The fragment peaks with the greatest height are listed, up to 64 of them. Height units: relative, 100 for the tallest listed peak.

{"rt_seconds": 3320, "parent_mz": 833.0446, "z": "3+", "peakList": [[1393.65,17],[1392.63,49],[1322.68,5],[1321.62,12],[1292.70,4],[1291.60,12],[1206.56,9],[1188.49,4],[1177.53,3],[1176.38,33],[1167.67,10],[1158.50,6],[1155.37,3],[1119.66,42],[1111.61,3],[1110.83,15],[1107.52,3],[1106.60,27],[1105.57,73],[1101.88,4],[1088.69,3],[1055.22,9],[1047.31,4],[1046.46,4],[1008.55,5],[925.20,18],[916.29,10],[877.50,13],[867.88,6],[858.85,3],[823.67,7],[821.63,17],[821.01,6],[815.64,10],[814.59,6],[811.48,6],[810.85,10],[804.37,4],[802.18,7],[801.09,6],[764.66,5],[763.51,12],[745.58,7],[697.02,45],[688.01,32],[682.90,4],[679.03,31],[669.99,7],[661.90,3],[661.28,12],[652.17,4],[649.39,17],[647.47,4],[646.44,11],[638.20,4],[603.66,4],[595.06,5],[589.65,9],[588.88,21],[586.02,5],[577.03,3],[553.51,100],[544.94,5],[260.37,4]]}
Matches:
1) STTDYHVTDSVDAPMNNPYELK: 99%
Modifications: none; Molecular formula: C107H161N27O40S; Calculated mass: 2496.1115 Da; Precursor mass error: +0.2 ppm; Explained intensity: 75%; Bonds covered: 12 of 21; Precursor neutral mass: 2496.112 Da; Stretches of unproven order: S1-V7, T8-S10, P18-Y19
Labelled peaks: 260.37 y2, 649.39 y5, 763.51 y6, 877.50 y7, 1008.55 y8, 1105.57 y9, 553.51 y9 2+, 588.88 y10 2+, 1291.60 y11, 646.44 y11 2+, 804.37 b7, 1107.52 b10, 1206.56 b11, 1321.62 b12, 661.28 b12 2+, 1392.63 b13, 697.02 b13 2+, 810.85 b15 2+, 867.88 b16 2+, 925.20 b17 2+, 1055.22 b19 2+, 1119.66 b20 2+, 1176.38 b21 2+, 1158.50 y10-H2O, 688.01 b13-H2O 2+, 858.85 b16-H2O 2+, 1110.83 b20-H2O 2+ or b20-NH3 2+, 764.66 y6 iso1, 1106.60 y9 iso1, 1292.70 y11 iso1, 1322.68 b12 iso1, 1393.65 b13 iso1

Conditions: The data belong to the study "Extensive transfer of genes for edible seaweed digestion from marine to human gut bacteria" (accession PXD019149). Taxon: Bacteroides thetaiotaomicron. The sample: strain: 3731. Protease for the digest: trypsin. Recorded with CID fragmentation (instrument: LTQ Orbitrap Classic). Fragment m/z values are accurate only to about 0.5.